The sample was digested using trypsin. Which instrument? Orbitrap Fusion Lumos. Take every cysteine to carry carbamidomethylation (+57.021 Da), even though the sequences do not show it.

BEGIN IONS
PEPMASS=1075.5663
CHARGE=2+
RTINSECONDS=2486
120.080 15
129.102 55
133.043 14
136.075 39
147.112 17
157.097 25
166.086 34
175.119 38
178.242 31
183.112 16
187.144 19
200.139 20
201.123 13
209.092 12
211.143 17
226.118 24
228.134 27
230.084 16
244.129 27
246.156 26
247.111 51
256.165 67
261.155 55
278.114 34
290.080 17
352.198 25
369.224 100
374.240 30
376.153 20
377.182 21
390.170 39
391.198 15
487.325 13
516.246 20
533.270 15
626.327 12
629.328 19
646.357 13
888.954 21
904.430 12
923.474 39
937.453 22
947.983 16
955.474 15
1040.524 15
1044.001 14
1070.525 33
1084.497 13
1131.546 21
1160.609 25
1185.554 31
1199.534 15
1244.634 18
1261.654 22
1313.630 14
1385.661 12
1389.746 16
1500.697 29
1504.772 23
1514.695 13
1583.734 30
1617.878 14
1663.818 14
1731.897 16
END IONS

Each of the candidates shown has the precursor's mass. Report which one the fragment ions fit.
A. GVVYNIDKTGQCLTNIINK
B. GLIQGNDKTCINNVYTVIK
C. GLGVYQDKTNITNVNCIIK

A, i.e. GVVYNIDKTGQCLTNIINK. Looking at matched b and y ions, we get 17 for A, 1 for B and 2 for C.

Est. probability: 0.99
Marked peaks: 256.17 (b3+), 261.16 (y2+), 129.10 (a2+), 136.08 (immonium Y), 374.24 (y3+), 244.13 (y2-NH3+), 157.10 (b2+), 1160.61 (y10+), 1504.77 (y13+), 1261.65 (y11+), 888.95 (b16++), 377.18 (internal VYN), 516.25 (b5-NH3+), 629.33 (b6-NH3+), 1244.63 (y11-NH3+), 147.11 (y1+), 1731.90 (y15+), 1389.75 (y12+), 947.98 (y16++), 391.20 (internal YNI), 533.27 (b5+), 1663.82 (b15+), 133.04 (immonium C(cam)), 1617.88 (y14+), 646.36 (b6+), 487.33 (y4+)